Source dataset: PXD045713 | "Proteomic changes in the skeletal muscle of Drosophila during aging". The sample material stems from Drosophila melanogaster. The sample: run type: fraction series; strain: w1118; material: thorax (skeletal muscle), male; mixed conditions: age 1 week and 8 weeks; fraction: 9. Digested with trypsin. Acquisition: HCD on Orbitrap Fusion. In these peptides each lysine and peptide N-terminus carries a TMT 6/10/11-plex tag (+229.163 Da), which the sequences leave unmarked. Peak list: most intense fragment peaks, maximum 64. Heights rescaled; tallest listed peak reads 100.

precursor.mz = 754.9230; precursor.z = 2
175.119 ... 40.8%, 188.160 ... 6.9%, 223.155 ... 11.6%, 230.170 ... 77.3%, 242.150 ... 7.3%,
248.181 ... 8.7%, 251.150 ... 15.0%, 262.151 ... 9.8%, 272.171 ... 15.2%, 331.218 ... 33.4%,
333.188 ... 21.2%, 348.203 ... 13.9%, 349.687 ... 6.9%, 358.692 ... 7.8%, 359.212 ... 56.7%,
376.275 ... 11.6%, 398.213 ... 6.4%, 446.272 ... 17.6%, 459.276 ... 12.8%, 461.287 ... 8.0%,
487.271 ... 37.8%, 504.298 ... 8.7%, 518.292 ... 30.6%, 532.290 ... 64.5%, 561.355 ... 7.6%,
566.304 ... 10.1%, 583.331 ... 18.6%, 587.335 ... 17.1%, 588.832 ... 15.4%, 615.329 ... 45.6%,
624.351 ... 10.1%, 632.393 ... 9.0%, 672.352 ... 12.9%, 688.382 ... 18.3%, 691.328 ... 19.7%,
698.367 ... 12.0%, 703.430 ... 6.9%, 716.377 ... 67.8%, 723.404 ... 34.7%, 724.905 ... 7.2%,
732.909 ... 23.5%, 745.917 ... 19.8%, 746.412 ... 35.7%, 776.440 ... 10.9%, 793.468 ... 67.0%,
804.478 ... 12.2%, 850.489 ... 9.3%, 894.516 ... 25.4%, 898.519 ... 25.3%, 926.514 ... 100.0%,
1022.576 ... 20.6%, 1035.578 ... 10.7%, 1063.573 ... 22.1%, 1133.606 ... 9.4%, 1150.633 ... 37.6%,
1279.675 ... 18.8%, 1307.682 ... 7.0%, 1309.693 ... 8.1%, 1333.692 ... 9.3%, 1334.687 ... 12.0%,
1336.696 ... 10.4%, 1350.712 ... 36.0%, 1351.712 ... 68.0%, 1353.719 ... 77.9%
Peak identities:
175.119 y1
223.155 internal LH-CO
230.170 tag ion
251.150 internal LH
262.151 y2
331.218 a1
333.188 y3
348.203 internal PLH
359.212 b1
446.272 y4
459.276 a2
461.287 internal PLHI
487.271 b2
532.290 b7(2+)
566.304 y5-NH3
583.331 y5
587.335 a3
588.832 b8(2+)
615.329 b3
624.351 b9(2+)
688.382 a4
698.367 b4-H2O
716.377 b4
745.917 parent-H2O(2+)
746.412 parent-NH3(2+)
776.440 y7-NH3
793.468 y7
894.516 y8
898.519 a6
926.514 b6
1022.576 y9
1035.578 a7
1063.573 b7
1133.606 y10-NH3
1150.633 y10
Possible peptides:
- EQQTPLHIASR (prob. 99%)
Modifications: only the fixed ones
Chemical formula: C62[13C]4H110N19[15N]O20
Calculated mass: 1507.8310 Da
Order not fixed by the main ion series: P5-L6